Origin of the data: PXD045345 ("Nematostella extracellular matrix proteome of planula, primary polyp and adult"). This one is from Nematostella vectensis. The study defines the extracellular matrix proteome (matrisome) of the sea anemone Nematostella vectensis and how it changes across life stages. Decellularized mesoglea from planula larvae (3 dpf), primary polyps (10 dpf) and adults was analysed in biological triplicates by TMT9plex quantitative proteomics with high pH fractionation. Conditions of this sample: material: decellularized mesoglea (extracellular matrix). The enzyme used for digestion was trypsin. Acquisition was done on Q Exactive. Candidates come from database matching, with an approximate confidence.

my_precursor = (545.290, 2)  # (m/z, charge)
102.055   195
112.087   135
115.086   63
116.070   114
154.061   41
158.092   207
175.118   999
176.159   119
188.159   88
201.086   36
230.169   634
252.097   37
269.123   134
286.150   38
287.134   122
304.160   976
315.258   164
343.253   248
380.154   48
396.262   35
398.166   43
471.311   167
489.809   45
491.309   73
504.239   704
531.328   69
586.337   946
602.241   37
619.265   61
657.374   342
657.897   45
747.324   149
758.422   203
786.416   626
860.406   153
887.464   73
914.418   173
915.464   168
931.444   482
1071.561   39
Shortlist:
1. [+229.1629]-LQDAEER, probability 0.99
Molecular formula: C42[13C]4H77N12[15N]O17; Calculated monoisotopic mass: 1088.5665 Da; Matched intensity: 80%; Bond coverage: 6 of 6; Organism: Nematostella vectensis; Precursor neutral mass: 1088.565 Da; Order taken from the database: none
Assigned peaks: 102.06 is imm E | 112.09 is imm R-NH3 | 158.09 is y1-NH3 | 175.12 is y1 | 201.09 is internal-AE | 230.17 is whole tag | 286.15 is y2-H2O | 287.13 is y2-NH3 | 304.16 is y2 | 315.26 is a1 | 343.25 is b1 | 471.31 is b2 | 504.24 is y4 | 586.34 is b3 | 602.24 is y5-NH3 | 619.27 is y5 | 657.37 is b4 | 747.32 is y6 | 758.42 is a5 | 786.42 is b5 | 887.46 is a6 | 915.46 is b6